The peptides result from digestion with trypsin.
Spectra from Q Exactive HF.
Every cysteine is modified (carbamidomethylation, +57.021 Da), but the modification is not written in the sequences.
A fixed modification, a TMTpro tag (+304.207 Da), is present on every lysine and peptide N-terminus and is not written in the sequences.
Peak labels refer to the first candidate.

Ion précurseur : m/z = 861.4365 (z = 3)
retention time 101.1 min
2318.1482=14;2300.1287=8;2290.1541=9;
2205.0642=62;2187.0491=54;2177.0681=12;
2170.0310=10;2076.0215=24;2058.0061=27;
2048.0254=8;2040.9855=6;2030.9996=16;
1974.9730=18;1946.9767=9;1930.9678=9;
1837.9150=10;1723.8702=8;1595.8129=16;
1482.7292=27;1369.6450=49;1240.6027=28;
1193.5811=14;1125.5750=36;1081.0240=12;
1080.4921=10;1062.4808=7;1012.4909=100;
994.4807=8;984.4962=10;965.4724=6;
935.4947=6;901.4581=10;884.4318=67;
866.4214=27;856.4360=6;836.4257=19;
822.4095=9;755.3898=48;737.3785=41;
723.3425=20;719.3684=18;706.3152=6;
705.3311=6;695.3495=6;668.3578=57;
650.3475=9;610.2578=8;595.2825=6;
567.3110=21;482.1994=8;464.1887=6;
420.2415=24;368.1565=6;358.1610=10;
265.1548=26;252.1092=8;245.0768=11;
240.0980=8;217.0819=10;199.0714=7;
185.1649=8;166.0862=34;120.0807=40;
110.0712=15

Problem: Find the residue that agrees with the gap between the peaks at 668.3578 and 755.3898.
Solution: The two peaks differ by 87.0320; this matches serine (S), residue mass 87.0320.

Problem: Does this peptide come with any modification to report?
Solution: No.

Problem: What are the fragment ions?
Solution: 166.0862 is y1 +F; 265.1548 is y2 +V; 420.2415 is b1 +D; 567.3110 is b2 +F; 668.3578 is b3 +T; 755.3898 is b4 +S; 884.4318 is b5 +E; 1012.4909 is b6 +Q; 1125.5750 is b7 +I; 1240.6027 is b8 +D; 1369.6450 is b9 +E; 1482.7292 is b10 +I; 1595.8129 is b11 +L; 1723.8702 is b12 +Q; 1837.9150 is b13 +N; 1974.9730 is b14 +H; 2076.0215 is b15 +T; 2205.0642 is b16 +E; 2318.1482 is b17 +I; 650.3475 is b3-H2O; 737.3785 is b4-H2O; 866.4214 is b5-H2O; 994.4807 is b6-H2O; 2058.0061 is b15-H2O; 2187.0491 is b16-H2O; 2300.1287 is b17-H2O; 856.4360 is a5; 984.4962 is a6; 1946.9767 is a14; 2048.0254 is a15; 2177.0681 is a16; 2290.1541 is a17; 199.0714 is int. SE-H2O; 217.0819 is int. SE; 245.0768 is int. DE; 252.1092 is int. NH; 358.1610 is int. IDE; 368.1565 is int. HTE; 482.1994 is int. NHTE; 110.0712 is imm(H); 120.0807 is imm(F)

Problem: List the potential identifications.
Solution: DFTSEQIDEILQNHTEIVF [0.99]

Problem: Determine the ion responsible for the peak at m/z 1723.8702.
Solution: The ion observed at m/z 1723.8702 is b12. It represents the first 12 residues (DFTSEQIDEILQ), charge 1+.

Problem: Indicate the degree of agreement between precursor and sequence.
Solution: With a calculated m/z of 861.4364, the error comes to +0.2 ppm.

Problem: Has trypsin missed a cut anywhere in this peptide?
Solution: Missed cleavages: none.

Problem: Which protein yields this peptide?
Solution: Sodium/potassium-transporting ATPase subunit alpha-3 (Atp1a3, P06687), residues 662 to 680.